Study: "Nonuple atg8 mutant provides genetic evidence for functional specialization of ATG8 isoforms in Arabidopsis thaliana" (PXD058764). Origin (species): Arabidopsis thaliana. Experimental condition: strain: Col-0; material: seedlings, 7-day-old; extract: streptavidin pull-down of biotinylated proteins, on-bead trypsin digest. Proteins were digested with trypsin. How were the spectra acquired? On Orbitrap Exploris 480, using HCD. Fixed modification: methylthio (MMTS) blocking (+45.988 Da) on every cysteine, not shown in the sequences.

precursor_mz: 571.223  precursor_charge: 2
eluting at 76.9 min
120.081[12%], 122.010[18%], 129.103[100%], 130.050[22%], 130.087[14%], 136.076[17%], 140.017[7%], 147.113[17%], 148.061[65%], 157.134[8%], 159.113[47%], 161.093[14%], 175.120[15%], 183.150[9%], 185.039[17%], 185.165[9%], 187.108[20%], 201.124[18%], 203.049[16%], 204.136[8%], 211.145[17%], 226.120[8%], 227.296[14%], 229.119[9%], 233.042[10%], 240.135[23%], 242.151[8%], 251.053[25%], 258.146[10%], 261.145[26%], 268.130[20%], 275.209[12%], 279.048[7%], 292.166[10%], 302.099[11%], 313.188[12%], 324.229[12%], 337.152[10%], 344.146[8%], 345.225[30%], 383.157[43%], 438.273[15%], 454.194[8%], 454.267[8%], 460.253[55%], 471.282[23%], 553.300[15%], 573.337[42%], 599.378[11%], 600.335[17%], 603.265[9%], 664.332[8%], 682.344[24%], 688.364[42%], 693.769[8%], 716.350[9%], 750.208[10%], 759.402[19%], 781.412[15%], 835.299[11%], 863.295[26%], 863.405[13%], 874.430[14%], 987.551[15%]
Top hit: ECCDKPLLE, 0.98
Formula: C45H76N10O16S4 | Calculated monoisotopic mass: 1140.4324 Da | Matched intensity: 19% | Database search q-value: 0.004 | Specificity: one end was not made by the enzyme
Ion assignments:
120.081[12%] = ?, 122.010[18%] = ?, 129.103[100%] = ?, 130.050[22%] = y1-H2O, 130.087[14%] = ?, 136.076[17%] = ?, 140.017[7%] = ?, 147.113[17%] = ?, 148.061[65%] = y1, 157.134[8%] = ?, 159.113[47%] = ?, 161.093[14%] = ?, 175.120[15%] = ?, 183.150[9%] = ?, 185.039[17%] = ?, 185.165[9%] = ?, 187.108[20%] = ?, 201.124[18%] = ?, 203.049[16%] = ?, 204.136[8%] = ?, 211.145[17%] = ?, 226.120[8%] = ?, 227.296[14%] = ?, 229.119[9%] = ?, 233.042[10%] = ?, 240.135[23%] = ?, 242.151[8%] = ?, 251.053[25%] = a2, 258.146[10%] = ?, 261.145[26%] = y2, 268.130[20%] = ?, 275.209[12%] = ?, 279.048[7%] = b2, 292.166[10%] = ?, 302.099[11%] = ?, 313.188[12%] = ?, 324.229[12%] = ?, 337.152[10%] = ?, 344.146[8%] = ?, 345.225[30%] = ?, 383.157[43%] = ?, 438.273[15%] = ?, 454.194[8%] = ?, 454.267[8%] = ?, 460.253[55%] = ?, 471.282[23%] = y4, 553.300[15%] = ?, 573.337[42%] = ?, 599.378[11%] = y5, 600.335[17%] = ?, 603.265[9%] = ?, 664.332[8%] = ?, 682.344[24%] = ?, 688.364[42%] = ?, 693.769[8%] = ?, 716.350[9%] = ?, 750.208[10%] = b6-H2O, 759.402[19%] = ?, 781.412[15%] = ?, 835.299[11%] = ?, 863.295[26%] = b7-H2O, 863.405[13%] = y7, 874.430[14%] = ?, 987.551[15%] = ?